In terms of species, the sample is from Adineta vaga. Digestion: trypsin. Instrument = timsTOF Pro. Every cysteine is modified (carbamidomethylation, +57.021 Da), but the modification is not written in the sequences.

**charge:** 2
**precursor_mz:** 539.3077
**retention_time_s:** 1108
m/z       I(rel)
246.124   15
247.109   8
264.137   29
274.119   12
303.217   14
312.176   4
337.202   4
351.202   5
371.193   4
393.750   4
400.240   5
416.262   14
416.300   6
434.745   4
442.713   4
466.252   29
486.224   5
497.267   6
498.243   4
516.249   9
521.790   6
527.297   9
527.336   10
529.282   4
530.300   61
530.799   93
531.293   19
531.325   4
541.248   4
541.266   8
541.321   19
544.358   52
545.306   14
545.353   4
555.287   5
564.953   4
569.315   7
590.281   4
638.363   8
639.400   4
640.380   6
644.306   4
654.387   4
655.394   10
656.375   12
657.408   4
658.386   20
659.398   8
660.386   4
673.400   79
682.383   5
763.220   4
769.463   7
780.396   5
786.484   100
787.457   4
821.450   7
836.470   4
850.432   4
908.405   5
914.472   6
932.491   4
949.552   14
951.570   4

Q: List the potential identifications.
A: QYLEQLRK
Assignment confidence: very high, 99%

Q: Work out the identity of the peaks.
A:
y2	303.217
y3	416.300
y4	544.358
y5	673.400
y5++	337.202
y6	786.484
y6++	393.750
y7	949.552
b7++	466.252
y4-NH3	527.336
y5-H2O	655.394
y5-NH3	656.375
y6-NH3	769.463
b2-H2O	274.119
b4-H2O	516.249
b5-H2O	644.306
b7-NH3	914.472
a2	264.137
parent-H2O++	530.300
parent-NH3++	530.799
internal LEQ	371.193
internal EQLR	527.297

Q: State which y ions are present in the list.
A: y2, y3, y4, y5, y6 and y7.

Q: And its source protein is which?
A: GRIP domain-containing protein (EDS130_LOCUS21551, A0A814R8K3, Adineta ricciae), residues 1529 to 1536; the same sequence is also encoded elsewhere (other genes: 7).